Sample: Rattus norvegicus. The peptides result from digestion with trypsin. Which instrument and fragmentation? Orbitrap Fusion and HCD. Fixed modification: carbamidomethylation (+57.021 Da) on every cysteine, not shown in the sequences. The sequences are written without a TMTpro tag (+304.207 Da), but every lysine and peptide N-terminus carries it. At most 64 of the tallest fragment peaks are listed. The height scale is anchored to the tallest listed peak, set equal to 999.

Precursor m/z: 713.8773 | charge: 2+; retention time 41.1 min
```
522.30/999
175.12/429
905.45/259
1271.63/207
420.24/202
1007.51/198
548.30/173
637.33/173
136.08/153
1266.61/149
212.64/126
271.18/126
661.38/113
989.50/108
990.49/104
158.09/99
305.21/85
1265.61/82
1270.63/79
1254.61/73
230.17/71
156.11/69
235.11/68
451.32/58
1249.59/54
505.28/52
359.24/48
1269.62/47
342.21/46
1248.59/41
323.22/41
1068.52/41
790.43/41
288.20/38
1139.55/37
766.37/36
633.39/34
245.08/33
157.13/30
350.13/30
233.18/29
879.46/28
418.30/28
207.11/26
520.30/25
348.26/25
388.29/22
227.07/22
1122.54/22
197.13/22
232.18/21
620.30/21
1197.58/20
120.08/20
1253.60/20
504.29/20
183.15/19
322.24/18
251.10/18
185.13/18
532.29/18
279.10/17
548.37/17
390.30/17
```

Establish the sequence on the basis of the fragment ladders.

The neutral mass of the precursor (m/z 713.8773, 2+) is 1425.740 Da.

y ions, from the C-terminus, starting at water plus a proton (19.018):
y1 175.12: +156.10 = R
y2 288.20: +113.08 = L/I
y3 359.24: +71.04 = A
y4 522.30: +163.06 = Y
y5 637.33: +115.03 = D
y6 766.37: +129.04 = E
y7 879.46: +113.09 = L/I
y8 1007.51: +128.05 = Q
Subtracting the last y ion from MH+: 419.24 = D with the terminal +304.21

b-ion ladder, read starting at the N-terminus, from a single proton (1.007):
b1 420.24: +419.23 = D with the terminal +304.21
b2 548.30: +128.06 = Q
b3 661.38: +113.08 = L/I
b4 790.43: +129.05 = E
b5 905.45: +115.02 = D
b6 1068.52: +163.07 = Y
b7 1139.55: +71.03 = A
Gap between the last b ion and the whole peptide (MH+, less water): 269.19 = a gap that fits L/I + R (order open)

Answer: the peptide is DQIEDYALR, with calculated mass 1425.742 Da. Caveat: nothing in these steps tells L from I.

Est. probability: 99%
Interpreted peaks:
| m/z | ion |
|---|---|
| 136.08 | immonium Y |
| 157.13 | int. AL-CO |
| 158.09 | y1-NH3 |
| 175.12 | y1 |
| 185.13 | int. AL |
| 207.11 | int. YA-CO |
| 227.07 | int. ED-H2O |
| 235.11 | int. YA |
| 245.08 | int. ED |
| 251.10 | int. DY-CO |
| 271.18 | y2-NH3 |
| 279.10 | int. DY |
| 288.20 | y2 |
| 305.21 | whole tag |
| 342.21 | y3-NH3 |
| 350.13 | int. DYA |
| 359.24 | y3 |
| 420.24 | b1 |
| 504.29 | y4-H2O |
| 505.28 | y4-NH3 |
| 520.30 | a2 |
| 522.30 | y4 |
| 548.30 | b2 |
| 620.30 | y5-NH3 |
| 633.39 | a3 |
| 637.33 | y5 |
| 661.38 | b3 |
| 766.37 | y6 |
| 790.43 | b4 |
| 879.46 | y7 |
| 905.45 | b5 |
| 989.50 | y8-H2O |
| 990.49 | y8-NH3 |
| 1007.51 | y8 |
| 1068.52 | b6 |
| 1139.55 | b7 |